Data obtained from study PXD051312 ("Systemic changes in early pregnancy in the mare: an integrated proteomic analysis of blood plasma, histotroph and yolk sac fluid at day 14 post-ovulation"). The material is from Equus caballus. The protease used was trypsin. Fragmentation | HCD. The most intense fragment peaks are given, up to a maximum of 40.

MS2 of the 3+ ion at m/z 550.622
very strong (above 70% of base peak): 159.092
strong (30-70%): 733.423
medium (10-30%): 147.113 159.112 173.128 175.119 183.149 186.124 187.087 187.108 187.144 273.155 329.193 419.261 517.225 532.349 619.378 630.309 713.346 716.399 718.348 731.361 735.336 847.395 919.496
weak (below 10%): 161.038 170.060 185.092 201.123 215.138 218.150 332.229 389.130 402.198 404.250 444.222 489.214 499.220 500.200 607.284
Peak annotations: {"immonium W": 159.092, "y7": 733.423, "y6": 619.378, "y4": 419.261, "b7": 731.361, "b5": 517.225, "y1": 147.113, "int. LT-CO": 187.144, "int. GK": 186.124, "b7-H2O": 713.346, "b6": 630.309, "y7-NH3": 716.399, "y5": 532.349, "int. SL-CO": 173.128, "y8": 919.496, "int. SGK": 273.155, "y3": 332.229, "int. LT": 215.138, "int. SL": 201.123, "int. SDAD": 389.130, "b5-H2O": 499.220, "b4": 402.198, "b5-NH3": 500.200}
Candidate peptides: {"KSDADLTWNSLSGKK": "99%"}
Monoisotopic mass: 1648.8420 Da
Matched intensity: 69%
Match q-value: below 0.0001
Organism: Equus caballus
Neutral mass: 1648.844 Da
Residues whose order the peaks leave open: K1-A4, G13-K14
Probable co-eluting peptide: IFRDGEEAGAYDGPR/3 at m/z 551.59, with y1 175.119, y3 329.193, y4 444.222, y5 607.284, b6 718.348, b7 847.395